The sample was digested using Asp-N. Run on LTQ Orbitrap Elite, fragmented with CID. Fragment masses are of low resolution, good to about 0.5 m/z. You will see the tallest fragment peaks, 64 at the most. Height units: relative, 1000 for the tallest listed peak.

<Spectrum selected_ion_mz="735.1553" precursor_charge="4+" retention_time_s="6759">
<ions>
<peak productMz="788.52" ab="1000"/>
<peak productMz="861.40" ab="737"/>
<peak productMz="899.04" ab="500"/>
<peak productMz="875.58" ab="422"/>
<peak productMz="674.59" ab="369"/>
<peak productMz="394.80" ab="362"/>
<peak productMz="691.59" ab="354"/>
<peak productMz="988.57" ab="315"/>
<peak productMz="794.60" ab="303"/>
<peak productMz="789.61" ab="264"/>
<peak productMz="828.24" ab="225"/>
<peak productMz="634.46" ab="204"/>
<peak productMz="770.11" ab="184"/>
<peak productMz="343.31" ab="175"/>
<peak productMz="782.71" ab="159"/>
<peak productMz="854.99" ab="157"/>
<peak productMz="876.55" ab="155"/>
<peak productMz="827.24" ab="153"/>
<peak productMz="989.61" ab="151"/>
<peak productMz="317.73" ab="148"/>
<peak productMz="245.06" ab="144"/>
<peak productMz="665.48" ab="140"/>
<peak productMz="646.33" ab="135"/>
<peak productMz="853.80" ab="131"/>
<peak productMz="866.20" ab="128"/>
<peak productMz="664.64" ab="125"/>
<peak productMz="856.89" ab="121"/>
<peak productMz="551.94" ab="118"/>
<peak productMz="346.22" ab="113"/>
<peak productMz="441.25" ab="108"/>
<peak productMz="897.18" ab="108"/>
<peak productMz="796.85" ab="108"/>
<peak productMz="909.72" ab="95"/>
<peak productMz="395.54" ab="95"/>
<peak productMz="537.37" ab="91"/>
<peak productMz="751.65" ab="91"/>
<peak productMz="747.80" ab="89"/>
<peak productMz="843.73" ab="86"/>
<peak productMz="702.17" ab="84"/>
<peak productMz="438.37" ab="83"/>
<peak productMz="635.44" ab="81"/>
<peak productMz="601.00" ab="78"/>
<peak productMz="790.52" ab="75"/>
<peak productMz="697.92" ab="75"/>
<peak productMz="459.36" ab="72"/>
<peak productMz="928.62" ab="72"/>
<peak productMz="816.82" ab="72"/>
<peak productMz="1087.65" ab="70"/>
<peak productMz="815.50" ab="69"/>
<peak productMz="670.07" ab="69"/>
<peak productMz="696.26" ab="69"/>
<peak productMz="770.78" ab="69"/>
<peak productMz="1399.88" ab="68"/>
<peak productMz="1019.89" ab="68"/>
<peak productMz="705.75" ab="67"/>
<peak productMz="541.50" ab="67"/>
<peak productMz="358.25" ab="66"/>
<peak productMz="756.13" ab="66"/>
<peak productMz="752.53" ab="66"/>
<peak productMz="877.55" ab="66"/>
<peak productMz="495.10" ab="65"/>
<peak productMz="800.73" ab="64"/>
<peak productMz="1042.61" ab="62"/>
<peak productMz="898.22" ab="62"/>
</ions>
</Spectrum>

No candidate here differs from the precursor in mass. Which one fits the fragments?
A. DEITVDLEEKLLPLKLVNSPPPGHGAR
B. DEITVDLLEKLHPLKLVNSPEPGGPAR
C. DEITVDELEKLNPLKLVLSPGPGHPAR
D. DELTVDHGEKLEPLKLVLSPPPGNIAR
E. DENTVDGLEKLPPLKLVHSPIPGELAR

DEITVDELEKLNPLKLVLSPGPGHPAR, candidate C. Compare the matched b and y ions: 20 for A, 15 for B, 28 for C, 10 for D and 5 for E.

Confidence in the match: high
Explained peaks: 245.06 (b_2+); 317.73 (y_6++); 343.31 (y_3+); 346.22 (y_7++); 358.25 (b_3+); 394.80 (y_8++); 441.25 (b_4-H2O+); 459.36 (b_4+); 495.10 (y_10++); 537.37 (y_5+); 551.94 (y_16+++); 601.00 (y_12++); 634.46 (y_6+); 635.44 (y_6+ 13C); 691.59 (y_7+); 756.13 (y_21+++); 770.11 (y_15++); 788.52 (y_8+); 789.61 (y_8+ 13C); 794.60 (y_22+++); 827.24 (y_16++); 866.20 (b_24+++); 875.58 (y_9+); 876.55 (y_9+ 13C); 988.57 (y_10+); 989.61 (y_10+ 13C); 1087.65 (y_11+); 1399.88 (b_12+)